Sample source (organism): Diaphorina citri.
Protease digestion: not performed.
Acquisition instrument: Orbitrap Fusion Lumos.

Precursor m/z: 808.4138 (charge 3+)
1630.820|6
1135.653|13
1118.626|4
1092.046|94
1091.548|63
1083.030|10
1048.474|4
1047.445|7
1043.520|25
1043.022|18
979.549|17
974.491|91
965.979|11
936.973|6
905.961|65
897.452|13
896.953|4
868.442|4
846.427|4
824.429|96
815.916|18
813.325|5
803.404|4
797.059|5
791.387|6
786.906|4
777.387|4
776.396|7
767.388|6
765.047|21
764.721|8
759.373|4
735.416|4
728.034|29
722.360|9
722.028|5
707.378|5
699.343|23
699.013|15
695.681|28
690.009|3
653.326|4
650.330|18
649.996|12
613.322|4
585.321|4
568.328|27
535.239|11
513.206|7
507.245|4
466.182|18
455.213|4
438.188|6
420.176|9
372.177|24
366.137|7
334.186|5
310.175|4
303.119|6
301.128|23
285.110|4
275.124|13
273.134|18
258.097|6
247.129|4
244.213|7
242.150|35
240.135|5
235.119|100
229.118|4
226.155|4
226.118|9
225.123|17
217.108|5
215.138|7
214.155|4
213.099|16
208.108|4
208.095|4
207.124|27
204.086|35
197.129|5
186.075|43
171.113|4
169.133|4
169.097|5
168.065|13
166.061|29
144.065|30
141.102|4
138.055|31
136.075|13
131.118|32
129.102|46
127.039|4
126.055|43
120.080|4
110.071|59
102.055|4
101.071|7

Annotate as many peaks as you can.
y2 (213.10), y9 (979.55), y10 (1135.65), y10(2+) (568.33), y12(2+) (707.38), y14(2+) (824.43), y15(2+) (905.96), y16(2+) (974.49), y17(2+) (1043.02), y17(3+) (695.68), y18(2+) (1091.55), y18(3+) (728.03), b2 (242.15), b5 (613.32), y10-17 (1118.63), y13-17(2+) (767.39), y14-17 (1630.82), y14-17(2+) (815.92), y15-18(2+) (896.95), y15-17(2+) (897.45), y16-17(2+) (965.98), y18-17(2+) (1083.03), b2-17 (225.12), a2 (214.16), internal PHH (372.18), internal HHY (438.19), internal PHHY (535.24), immonium Q (101.07), immonium H (110.07), immonium F (120.08), immonium Y (136.08), y17(2+) M+1 (1043.52), y18(2+) M+1 (1092.05)

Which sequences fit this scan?
IQPHHYPHYDRPFPRVGIHG (99%)